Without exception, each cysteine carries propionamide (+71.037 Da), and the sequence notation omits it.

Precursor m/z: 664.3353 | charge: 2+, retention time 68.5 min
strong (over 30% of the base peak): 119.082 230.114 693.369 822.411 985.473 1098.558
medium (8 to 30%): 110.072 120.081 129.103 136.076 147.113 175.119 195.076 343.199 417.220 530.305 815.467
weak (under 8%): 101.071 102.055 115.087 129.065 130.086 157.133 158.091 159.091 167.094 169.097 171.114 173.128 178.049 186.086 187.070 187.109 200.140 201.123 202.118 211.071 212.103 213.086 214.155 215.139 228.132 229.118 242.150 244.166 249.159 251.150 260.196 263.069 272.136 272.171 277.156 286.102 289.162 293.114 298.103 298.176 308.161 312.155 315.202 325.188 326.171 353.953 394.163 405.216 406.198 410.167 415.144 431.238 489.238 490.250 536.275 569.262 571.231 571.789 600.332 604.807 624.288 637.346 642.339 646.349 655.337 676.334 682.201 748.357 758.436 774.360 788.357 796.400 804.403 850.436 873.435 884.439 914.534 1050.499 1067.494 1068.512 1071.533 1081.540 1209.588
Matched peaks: 175.119 y1, 289.162 y2, 417.220 y3, 530.305 y4, 693.369 y5, 822.411 y6, 985.473 y7, 1098.558 y8, 230.114 b2, 343.199 b3, 158.091 y1-NH3, 272.136 y2-NH3, 804.403 y6-H2O, 1081.540 y8-NH3, 1209.588 y9-NH3, 604.807 y9-H2O²⁺, 212.103 b2-H2O, 213.086 b2-NH3, 325.188 b3-H2O, 326.171 b3-NH3, 489.238 b4-NH3, 202.118 a2, 315.202 a3, 655.337 precursor-H2O²⁺, 214.155 int QL-CO, 242.150 int QL, 249.159 int LY-CO, 277.156 int LY, 293.114 int YE, 405.216 int QLY, 406.198 int LYE, 569.262 int LYEY, 101.071 imm(Q), 102.055 imm(E), 136.076 imm(Y)
Rank 1: TQLYEYLQNR
Confidence: 99%
Could also be: n/a
Mods: none; Error: -0.6 ppm; Explained intensity: 66%; Bonds covered: 8 of 9; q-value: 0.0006; Measured neutral mass: 1326.656 Da

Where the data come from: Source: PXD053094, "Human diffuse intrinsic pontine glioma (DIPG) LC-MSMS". Sample species: Homo sapiens. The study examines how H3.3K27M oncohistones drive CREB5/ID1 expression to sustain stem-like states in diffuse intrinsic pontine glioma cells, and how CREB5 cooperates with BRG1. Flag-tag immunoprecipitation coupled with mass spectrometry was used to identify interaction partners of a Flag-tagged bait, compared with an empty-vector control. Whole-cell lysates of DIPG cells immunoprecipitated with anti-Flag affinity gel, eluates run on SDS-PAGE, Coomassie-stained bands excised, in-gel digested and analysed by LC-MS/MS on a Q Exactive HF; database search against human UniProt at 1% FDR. Conditions of this sample: material: anti-Flag immunoprecipitate from whole-cell lysate; extract: Flag affinity pull-down, SDS-PAGE gel bands. The digest was prepared with trypsin. Mass spectrometer Q Exactive HF, fragmentation HCD.